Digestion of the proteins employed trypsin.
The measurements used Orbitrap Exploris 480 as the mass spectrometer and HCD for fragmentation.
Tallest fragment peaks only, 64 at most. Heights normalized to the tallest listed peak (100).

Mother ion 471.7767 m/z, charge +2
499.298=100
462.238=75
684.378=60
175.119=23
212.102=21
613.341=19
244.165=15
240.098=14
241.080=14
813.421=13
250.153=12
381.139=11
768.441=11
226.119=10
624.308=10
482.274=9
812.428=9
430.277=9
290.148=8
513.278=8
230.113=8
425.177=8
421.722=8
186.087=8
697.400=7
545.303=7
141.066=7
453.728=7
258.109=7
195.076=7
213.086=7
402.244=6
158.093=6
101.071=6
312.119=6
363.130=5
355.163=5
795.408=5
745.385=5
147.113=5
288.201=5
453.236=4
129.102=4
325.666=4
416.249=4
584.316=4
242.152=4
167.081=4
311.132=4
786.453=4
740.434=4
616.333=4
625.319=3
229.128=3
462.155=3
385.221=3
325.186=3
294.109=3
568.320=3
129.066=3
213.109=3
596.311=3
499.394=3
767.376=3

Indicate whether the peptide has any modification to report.
Nope.

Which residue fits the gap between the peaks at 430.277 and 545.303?
The difference is 115.026, which corresponds to aspartate (D), residue mass 115.027.

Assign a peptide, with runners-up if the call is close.
IQRDALAR, high, 99%

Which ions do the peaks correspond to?
immonium Q = 101.071, y1-NH3 = 158.093, y1 = 175.119, y2-NH3 = 229.128, b2 = 242.152, y4 = 430.277, b4 = 513.278, y5 = 545.303, b5 = 584.316, y6-NH3 = 684.378, b6 = 697.400, b7 = 768.441, y7-NH3 = 812.428
Probably co-isolated: QEANPNLR/2 at m/z 471.24, with b2 = 258.109, y2 = 288.201, y3 = 402.244, y4 = 499.298, y5 = 613.341, y7 = 813.421